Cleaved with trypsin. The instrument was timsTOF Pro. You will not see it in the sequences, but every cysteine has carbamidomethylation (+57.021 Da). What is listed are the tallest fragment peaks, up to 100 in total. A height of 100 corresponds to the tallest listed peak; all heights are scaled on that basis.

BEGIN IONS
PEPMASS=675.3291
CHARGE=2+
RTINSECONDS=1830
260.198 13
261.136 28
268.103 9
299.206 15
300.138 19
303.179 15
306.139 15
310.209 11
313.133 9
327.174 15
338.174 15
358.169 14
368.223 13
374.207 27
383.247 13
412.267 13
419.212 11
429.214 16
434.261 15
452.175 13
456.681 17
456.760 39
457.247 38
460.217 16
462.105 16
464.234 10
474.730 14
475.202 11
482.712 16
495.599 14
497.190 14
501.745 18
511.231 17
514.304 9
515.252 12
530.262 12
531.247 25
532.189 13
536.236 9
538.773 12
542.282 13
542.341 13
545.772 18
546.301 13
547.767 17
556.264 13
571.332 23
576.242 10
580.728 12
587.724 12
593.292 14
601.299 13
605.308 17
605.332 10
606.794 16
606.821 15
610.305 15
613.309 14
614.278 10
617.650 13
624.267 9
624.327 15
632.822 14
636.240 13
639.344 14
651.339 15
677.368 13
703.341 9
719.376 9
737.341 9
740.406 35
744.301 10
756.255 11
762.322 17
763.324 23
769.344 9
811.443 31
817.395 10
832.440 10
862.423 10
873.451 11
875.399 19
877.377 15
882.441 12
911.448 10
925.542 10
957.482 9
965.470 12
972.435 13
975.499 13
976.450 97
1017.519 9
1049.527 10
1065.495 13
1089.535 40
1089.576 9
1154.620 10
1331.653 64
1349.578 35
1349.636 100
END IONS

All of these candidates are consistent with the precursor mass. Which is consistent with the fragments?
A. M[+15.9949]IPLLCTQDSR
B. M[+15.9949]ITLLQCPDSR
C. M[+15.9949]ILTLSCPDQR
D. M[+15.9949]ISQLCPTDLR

C. Matched b and y ions per candidate: 1 for A, 3 for B, 7 for C and 1 for D.

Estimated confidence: high
Annotated peaks: 303.179 (y2 +QR), 515.252 (y4 +PD), 762.322 (y6 +SC), 875.399 (y7 +L), 976.450 (y8 +T), 1089.535 (y9 +L), 374.207 (b3 +M[+15.9949]IL), 744.301 (y6-H2O), 593.292 (y10-NH3^2), 457.247 (b4-H2O), 817.395 (b7-H2O)